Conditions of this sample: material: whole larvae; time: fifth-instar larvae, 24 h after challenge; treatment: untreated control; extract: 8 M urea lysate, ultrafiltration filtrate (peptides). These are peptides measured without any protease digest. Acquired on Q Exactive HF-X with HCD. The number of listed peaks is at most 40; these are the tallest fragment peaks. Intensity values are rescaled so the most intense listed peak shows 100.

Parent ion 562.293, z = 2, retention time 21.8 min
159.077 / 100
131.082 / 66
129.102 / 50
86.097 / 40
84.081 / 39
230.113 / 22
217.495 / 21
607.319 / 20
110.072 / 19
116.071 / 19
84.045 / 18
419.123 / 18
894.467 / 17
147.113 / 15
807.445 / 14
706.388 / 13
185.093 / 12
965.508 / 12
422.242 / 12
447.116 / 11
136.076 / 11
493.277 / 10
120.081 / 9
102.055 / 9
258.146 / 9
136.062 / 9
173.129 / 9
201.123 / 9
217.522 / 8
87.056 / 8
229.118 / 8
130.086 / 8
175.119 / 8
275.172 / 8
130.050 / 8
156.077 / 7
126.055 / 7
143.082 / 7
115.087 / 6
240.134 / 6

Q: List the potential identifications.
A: SAASTVNAFQK
Probability: 99%
Close rivals: none close

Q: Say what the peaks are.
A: 84.045 immonium Q-NH3, 84.081 immonium K-NH3, 87.056 immonium N, 115.087 int. AA-CO, 120.081 immonium F, 129.102 y1-H2O, 130.086 y1-NH3, 131.082 a2, 143.082 int. AA, 147.113 y1, 159.077 b2, 173.129 int. TV-CO, 201.123 int. TV, 230.113 b3, 258.146 y2-NH3, 275.172 y2, 422.242 y3, 493.277 y4, 607.319 y5, 706.388 y6, 894.467 y8, 965.508 y9

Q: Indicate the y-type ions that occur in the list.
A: y1, y2, y3, y4, y5, y6, y8 and y9.

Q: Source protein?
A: Calphotin-like (HERILL_LOCUS5707, A0A7R8UL47), residues 72 to 82.

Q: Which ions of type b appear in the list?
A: b2 and b3.